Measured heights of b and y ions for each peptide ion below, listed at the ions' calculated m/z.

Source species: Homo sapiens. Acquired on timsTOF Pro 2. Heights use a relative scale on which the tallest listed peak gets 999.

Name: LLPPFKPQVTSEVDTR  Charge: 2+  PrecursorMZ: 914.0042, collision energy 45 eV
276.167 331 y2
324.228 833 b3
421.281 440 b4
490.262 999 y4
696.444 440 b6
807.384 502 y7
906.453 492 y8
1034.511 238 y9
1131.564 259 y10
1337.746 202 b12
1503.780 233 y13

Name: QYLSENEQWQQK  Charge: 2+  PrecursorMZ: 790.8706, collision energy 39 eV
292.129 999 b2
403.230 929 y3
589.309 675 y4
717.368 850 y5
846.410 894 y6
960.453 368 y7
992.432 517 b8
1089.496 973 y8
1176.528 482 y9
1289.612 648 y10

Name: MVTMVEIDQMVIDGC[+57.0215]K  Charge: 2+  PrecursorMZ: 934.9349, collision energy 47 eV
231.116 339 b2
307.143 183 y2
332.164 999 b3
364.165 853 y3
463.204 535 b4
479.192 575 y4
562.273 300 b5
592.276 890 y5
691.315 371 b6
691.344 670 y6
804.399 204 b7
822.385 485 y7
919.426 201 b8
950.443 175 y8
1047.485 90 b9
1065.470 262 y9
1178.525 175 b10
1178.554 310 y10
1307.597 252 y11
1406.665 80 y12
1537.706 366 y13
1638.754 56 y14

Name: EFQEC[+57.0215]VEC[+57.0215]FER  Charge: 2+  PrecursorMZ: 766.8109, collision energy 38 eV
304.162 153 y2
405.177 125 b3
451.230 695 y3
534.219 165 b4
611.261 429 y4
740.303 999 y5
839.372 670 y6
999.402 508 y7
1128.445 397 y8
1256.503 204 y9

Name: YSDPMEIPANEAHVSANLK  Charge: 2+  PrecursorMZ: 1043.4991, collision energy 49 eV
445.277 913 y4
532.309 556 y5
723.265 999 b6
768.436 681 y7
836.349 258 b7
1250.649 476 y12